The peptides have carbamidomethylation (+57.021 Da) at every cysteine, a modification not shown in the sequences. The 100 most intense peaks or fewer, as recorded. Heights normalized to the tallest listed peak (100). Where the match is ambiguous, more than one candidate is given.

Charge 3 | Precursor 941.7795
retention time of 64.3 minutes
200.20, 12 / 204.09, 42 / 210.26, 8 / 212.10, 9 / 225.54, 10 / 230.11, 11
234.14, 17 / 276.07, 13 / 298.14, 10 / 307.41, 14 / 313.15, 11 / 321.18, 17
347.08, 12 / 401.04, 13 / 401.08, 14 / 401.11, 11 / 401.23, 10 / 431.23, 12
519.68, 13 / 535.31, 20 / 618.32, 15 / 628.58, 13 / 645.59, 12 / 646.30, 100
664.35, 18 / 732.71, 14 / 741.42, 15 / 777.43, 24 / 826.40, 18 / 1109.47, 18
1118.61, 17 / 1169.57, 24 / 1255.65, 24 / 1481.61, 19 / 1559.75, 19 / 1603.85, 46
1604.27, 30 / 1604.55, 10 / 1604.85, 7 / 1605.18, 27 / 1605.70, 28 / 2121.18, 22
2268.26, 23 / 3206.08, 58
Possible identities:
#1 LGVDCLNVGTNDM(+15.99)YHQNVLETLSSK (0.90)
Mods: oxidation on M13; Elemental formula: C118H191N33O43S2; Monoisotopic mass: 2822.3215 Da; Matched intensity: 16%; Backbone bonds with an ion: 7 of 24; Order not fixed by the main ion series: L1-Y14, Q16-V18, T21-L22, S24-K25
Annotated peaks: 234.14 y2, 321.18 y3, 535.31 y5, 664.35 y6, 777.43 y7, 1118.61 y10, 1255.65 y11

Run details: The material is from Schistosoma mansoni. Digested with trypsin. The peptides were measured on Q Exactive HF.